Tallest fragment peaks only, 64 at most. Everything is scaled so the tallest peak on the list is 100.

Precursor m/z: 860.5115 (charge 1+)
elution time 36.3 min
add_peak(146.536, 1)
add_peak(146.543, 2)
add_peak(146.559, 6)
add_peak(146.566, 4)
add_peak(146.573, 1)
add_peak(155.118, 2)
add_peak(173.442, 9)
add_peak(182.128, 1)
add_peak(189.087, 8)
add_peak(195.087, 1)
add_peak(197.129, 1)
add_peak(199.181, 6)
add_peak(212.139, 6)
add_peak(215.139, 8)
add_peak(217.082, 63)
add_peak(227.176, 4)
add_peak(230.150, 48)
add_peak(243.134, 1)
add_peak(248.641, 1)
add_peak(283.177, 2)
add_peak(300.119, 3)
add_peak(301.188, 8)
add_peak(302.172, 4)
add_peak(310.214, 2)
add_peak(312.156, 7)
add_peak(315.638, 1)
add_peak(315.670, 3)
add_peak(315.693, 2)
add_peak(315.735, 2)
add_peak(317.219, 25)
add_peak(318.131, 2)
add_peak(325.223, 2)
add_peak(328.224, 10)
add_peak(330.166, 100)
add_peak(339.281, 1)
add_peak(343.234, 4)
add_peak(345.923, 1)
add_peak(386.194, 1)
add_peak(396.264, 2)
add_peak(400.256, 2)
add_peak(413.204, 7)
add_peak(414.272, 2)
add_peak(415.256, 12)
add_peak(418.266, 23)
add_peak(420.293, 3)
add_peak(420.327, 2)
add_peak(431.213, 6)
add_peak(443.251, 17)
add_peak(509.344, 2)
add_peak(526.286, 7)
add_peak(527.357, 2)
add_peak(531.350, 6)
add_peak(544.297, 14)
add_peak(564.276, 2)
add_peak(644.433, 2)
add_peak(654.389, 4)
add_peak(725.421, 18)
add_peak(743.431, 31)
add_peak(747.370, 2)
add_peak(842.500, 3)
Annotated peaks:
b3 330.166
b2 217.082
int TK 230.150
b7 743.431
y3 317.219
y4 418.266
b7-H2O 725.421
b4 443.251
b5 544.297
a4 415.256
int LIT 328.224
int IT 215.139
a2 189.087
int TKA 301.188
b5-H2O 526.286
int TK-H2O 212.139
y5 531.350
int LI-CO 199.181
int LI 227.176
a3 302.172
b6-H2O 654.389
int ITK 343.234
precursor-H2O 842.500
int ITKA 414.272
int TKA-H2O 283.177
y6 644.433
int LIT-H2O 310.214
y4-H2O 400.256
int ITK-H2O 325.223
int EL 243.134
int IT-H2O 197.129
Top candidate: SELITKAV (confidence 99%)
Modifications: none
Elemental formula: C38H69N9O13
Calculated mass: 859.5015 Da
Explained intensity: 85%
Cleavages seen: 5 of 7
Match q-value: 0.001
Residues the ladder does not order: S1-E2, K6-A7

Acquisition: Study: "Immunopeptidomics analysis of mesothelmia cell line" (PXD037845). The sample was taken from Homo sapiens. No protease was used to prepare these peptides. Spectra from Orbitrap Fusion.